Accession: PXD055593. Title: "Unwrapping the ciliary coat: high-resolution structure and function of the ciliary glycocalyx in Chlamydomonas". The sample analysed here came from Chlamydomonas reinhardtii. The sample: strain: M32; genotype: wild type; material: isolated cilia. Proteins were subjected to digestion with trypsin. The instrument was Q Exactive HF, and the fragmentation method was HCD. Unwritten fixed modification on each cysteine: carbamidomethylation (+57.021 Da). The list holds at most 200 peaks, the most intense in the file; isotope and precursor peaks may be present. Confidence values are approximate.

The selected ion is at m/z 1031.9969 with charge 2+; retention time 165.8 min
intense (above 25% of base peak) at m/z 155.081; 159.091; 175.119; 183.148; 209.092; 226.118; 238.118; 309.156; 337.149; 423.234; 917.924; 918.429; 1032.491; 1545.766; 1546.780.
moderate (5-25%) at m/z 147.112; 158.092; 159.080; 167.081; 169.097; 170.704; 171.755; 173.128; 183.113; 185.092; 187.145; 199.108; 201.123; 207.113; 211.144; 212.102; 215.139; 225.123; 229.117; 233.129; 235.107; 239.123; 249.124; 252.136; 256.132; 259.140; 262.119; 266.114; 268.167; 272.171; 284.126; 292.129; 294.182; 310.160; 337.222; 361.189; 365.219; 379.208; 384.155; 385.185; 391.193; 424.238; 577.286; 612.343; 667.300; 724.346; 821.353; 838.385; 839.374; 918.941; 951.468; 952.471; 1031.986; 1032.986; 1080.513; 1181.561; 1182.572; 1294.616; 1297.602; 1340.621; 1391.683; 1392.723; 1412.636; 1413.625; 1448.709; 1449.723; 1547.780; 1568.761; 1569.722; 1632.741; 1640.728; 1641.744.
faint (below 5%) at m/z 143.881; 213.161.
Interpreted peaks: 175.119 y1 | 1545.766 y13 | 209.092 b2-H2O | 1546.780 y13 isotope | 159.091 Imm-W | 337.149 b4-H2O | 226.118 int(PGA) | 1448.709 y12 | 158.092 y1-NH3 | 1547.780 y13 2nd isotope | 1181.561 y9 | 1182.572 y9 isotope | 1449.723 y12 isotope | 266.114 b3-H2O | 1391.683 y11 | 951.468 y7 | 1080.513 y8 | 952.471 y7 isotope | 199.108 a2 | 391.193 y3 | 284.126 b3 | 292.129 int(GAY) | 724.346 y5 | 252.136 int(PGP) | 821.353 y6-NH3 | 838.385 y6 | 365.219 int(PGPL) | 268.167 int(GPL) | 256.132 a3
Ranked matches: {"EPGAYPGPLTELNFWSER": "high, 99%"}
Calculated mass: 2061.9796 Da; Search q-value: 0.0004